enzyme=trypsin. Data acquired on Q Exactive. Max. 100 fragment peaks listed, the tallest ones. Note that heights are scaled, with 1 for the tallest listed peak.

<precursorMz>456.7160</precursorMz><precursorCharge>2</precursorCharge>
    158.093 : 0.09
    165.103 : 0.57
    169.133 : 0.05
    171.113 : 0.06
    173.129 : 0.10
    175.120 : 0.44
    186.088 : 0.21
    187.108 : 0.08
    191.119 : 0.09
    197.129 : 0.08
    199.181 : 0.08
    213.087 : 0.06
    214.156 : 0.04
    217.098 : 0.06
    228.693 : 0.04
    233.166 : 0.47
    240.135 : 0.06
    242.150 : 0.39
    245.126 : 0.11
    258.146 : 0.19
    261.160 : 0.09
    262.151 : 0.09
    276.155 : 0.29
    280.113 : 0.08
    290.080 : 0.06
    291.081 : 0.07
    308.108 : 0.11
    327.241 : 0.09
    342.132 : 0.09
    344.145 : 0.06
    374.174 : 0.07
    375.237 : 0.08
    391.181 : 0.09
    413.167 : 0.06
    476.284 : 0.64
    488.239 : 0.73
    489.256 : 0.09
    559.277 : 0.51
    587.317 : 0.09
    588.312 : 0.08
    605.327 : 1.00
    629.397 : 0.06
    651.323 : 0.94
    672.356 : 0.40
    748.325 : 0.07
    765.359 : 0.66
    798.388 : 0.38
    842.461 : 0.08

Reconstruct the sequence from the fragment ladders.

Precursor at m/z 456.7160 and 2+, hence neutral mass 911.417 Da.

Series: y; read from: C-terminus; start: water plus a proton (19.018):
y1 175.120: +156.102 = R
y2 262.151: +87.031 = S
y3 375.237: +113.086 = L/I
y4 476.284: +101.047 = T
y5 605.327: +129.043 = E
y6 765.359: +160.032 = C(+57.02)
Remaining mass between the last y ion and MH+: 147.07 = F

The peptide assignment is FC(+57.02)ETLSR, for which the calculated mass is 911.417 Da. Note that the steps do not separate L from I.

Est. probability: 99%
Fragment assignments:
* 605.327 = y_5
* 765.359 = y_6
* 476.284 = y_4
* 175.120 = y_1
* 308.108 = b_2
* 245.126 = y_2-NH3
* 587.317 = y_5-H2O
* 158.093 = y_1-NH3
* 262.151 = y_2
* 375.237 = y_3
* 280.113 = a_2
* 374.174 = y_6-H2O²⁺